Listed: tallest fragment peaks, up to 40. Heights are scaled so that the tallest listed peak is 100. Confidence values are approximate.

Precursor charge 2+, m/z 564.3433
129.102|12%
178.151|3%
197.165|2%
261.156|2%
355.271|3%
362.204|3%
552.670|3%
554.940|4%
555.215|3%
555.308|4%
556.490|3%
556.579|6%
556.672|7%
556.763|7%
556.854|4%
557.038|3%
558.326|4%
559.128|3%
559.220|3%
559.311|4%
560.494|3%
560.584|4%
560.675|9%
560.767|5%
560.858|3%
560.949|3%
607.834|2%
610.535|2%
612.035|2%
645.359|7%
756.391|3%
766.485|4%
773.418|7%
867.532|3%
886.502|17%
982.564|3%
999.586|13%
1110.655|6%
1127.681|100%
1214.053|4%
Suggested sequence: KLIQSPVTNK (very strong)
PTMs: none
Molecular formula: C50H90N14O15
Calculated monoisotopic mass: 1126.6710 Da
Precursor mass error: +0.9 ppm
Backbone bonds with an ion: 7 of 9
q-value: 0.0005
Fragment ions: 129.102 y1-H2O+ | 261.156 y2+ | 355.271 b3+ | 362.204 y3+ | 558.326 y5+ | 645.359 y6+ | 756.391 y7-NH3+ | 766.485 b7+ | 773.418 y7+ | 867.532 b8+ | 886.502 y8+ | 982.564 y9-NH3+ | 999.586 y9+ | 1127.681 precursor+

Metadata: The sample was sourced from Homo sapiens. The peptides were analyzed without enzymatic digestion. Acquisition instrument: Q Exactive HF.